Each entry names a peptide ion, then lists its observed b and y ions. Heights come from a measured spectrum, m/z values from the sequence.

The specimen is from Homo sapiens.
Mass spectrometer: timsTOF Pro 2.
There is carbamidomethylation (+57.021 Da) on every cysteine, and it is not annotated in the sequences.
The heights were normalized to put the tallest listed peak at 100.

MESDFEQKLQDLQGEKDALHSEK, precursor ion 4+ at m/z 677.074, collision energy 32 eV
261.090;100 <b2>, 276.155;57 <y2>, 348.122;49 <b3>, 363.187;56 <y3>, 463.149;35 <b4>,
500.246;12 <y4>, 528.770;5 <y9^2>, 557.280;82 <y10^2>, 610.218;42 <b5>, 613.330;55 <y5>,
621.310;56 <y11^2>, 676.295;20 <b11^2>, 677.852;88 <y12^2>, 684.367;45 <y6>, 735.365;53 <y13^2>,
739.260;35 <b6>, 799.394;93 <y7>, 855.936;89 <y15^2>, 867.319;59 <b7>, 889.899;50 <b15^2>,
919.984;60 <y16^2>, 953.946;42 <b16^2>, 984.013;61 <y17^2>, 1056.532;50 <y9>, 1103.520;49 <b19^2>,
1108.498;49 <b9>, 1113.553;67 <y10>, 1179.582;41 <y20^2>, 1241.612;22 <y11>, 1469.723;12 <y13>

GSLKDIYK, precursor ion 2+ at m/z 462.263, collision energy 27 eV
423.260;71 <y3>, 501.267;67 <b5>, 538.287;90 <y4>, 614.351;95 <b6>, 666.382;97 <y5>,
777.414;62 <b7>, 779.466;100 <y6>

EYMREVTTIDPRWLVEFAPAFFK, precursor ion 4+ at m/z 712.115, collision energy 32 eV
609.340;74 <y5>, 709.297;49 <b5>, 804.440;78 <y13^2>, 808.366;61 <b6>, 827.445;52 <y7>,
861.954;100 <y14^2>, 895.948;63 <b14^2>, 918.496;59 <y15^2>, 945.483;50 <b15^2>, 956.488;66 <y8>,
1010.461;50 <b8>, 1083.538;54 <b17^2>, 1119.057;70 <b18^2>

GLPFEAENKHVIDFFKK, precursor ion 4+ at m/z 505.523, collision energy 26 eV
275.208;58 <y2>, 285.176;86 <y4^2>, 422.276;24 <y3>, 517.295;69 <y8^2>, 544.277;44 <b5>,
562.280;51 <b10^2>, 569.345;64 <y4>, 581.343;74 <y9^2>, 638.364;45 <y10^2>, 684.372;99 <y5>,
738.404;51 <y12^2>, 797.456;55 <y6>, 802.925;100 <y13^2>, 876.459;71 <y14^2>, 896.524;32 <y7>,
1033.583;43 <y8>, 1161.678;43 <y9>

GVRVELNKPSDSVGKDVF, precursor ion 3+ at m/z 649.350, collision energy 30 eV
412.267;44 <b4>, 448.769;85 <b8^2>, 497.296;53 <b9^2>, 525.759;69 <y10^2>, 541.309;100 <b5>,
589.806;44 <y11^2>, 598.325;62 <b11^2>, 646.828;29 <y12^2>, 654.393;43 <b6>, 664.366;50 <y6>,
751.398;48 <y7>, 767.891;77 <y14^2>, 768.436;36 <b7>, 783.934;40 <b15^2>, 841.447;64 <b16^2>,
866.425;54 <y8>, 890.981;63 <b17^2>, 896.531;63 <b8>, 953.457;47 <y9>, 1050.510;52 <y10>

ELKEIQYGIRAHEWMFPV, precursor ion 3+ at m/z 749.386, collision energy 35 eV
215.139;52 <y2>, 371.229;64 <b3>, 753.372;81 <y12^2>, 784.415;100 <b13^2>, 877.455;50 <b14^2>,
942.975;38 <b15^2>, 1002.512;65 <y16^2>, 1016.509;96 <b16^2>